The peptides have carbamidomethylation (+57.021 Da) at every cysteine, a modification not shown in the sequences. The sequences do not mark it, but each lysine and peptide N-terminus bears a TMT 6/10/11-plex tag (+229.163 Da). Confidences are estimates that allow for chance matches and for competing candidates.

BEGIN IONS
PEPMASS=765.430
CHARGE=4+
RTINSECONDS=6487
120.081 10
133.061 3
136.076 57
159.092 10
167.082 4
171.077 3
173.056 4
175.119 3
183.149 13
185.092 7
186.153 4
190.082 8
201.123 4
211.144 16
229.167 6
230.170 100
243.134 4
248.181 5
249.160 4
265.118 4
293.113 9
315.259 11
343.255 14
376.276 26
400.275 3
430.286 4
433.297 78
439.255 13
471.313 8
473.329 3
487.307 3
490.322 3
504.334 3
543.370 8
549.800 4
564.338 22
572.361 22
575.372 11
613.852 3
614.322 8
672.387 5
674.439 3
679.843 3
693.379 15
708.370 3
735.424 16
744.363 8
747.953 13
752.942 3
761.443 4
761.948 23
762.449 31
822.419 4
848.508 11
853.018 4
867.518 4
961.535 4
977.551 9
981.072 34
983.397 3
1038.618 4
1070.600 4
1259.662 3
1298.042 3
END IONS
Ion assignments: 376.276 (y1); 433.297 (y2); 564.338 (y3); 693.379 (y4); 822.419 (y5); 343.255 (b1); 471.313 (b2); 572.361 (b3); 735.424 (b4); 848.508 (b5); 977.551 (b6); 761.948 (b9++); 981.072 (b13++); 752.942 (b9-H2O++); 315.259 (a1); 183.149 (int(PI-CO)); 211.144 (int(PI)); 243.134 (int(LE)); 265.118 (int(TY)); 293.113 (int(YE)); 439.255 (int(PIID)); 136.076 (immonium Y); 230.170 (whole tag); 762.449 (b9++ 13C)
Match: IQTYLESTKPIIDLYEEMGK 99%
Modified residues: only the fixed ones
Monoisotopic mass: 3057.6917 Da
Explained intensity: 74%
Cleavages seen: 13 of 19
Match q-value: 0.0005
Protein match: UMP-CMP kinase (Cmpk1, Q9DBP5)
Position in protein: 152-171
Protein's organism: Mus musculus
Measured neutral mass: 3057.691 Da
Order taken from the database: S7-K9, P10-D13, L14-Y15

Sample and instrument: Organism of origin: Mus musculus. The digestion used trypsin. Spectra were acquired on Q Exactive HF.